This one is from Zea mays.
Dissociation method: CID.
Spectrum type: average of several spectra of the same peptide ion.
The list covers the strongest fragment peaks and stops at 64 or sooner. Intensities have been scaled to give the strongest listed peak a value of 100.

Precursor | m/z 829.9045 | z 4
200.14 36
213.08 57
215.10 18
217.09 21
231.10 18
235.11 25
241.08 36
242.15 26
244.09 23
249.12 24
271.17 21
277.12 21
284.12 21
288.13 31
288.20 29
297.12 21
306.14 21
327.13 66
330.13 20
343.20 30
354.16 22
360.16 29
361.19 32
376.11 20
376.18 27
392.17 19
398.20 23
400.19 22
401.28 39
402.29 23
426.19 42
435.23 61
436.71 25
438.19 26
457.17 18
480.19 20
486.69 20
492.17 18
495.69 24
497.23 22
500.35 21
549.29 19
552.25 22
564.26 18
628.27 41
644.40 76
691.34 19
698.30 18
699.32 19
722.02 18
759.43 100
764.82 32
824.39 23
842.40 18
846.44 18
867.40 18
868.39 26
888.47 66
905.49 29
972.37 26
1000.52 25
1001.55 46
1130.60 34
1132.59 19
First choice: FSAMDSTYSLPDN(+0.98)VAMLTLQELEDGSVLLR
Assignment confidence: tentative, 55%
Not ruled out: FSAMDSTYSLPDNVAMLTLQ(+0.98)ELEDGSVLLR - speculative, 35%
Matched peaks, assuming the first: 759.43 (y7); 644.40 (y6); 888.47 (y8); 1001.55 (y9); 401.28 (y3); 1130.60 (y10); 288.13 (b3-H2O); 343.20 (internal TLQ); 288.20 (y2); 972.37 (b9-H2O); 217.09 (b2-H2O); 271.17 (y2-NH3); 306.14 (b3); 500.35 (y4)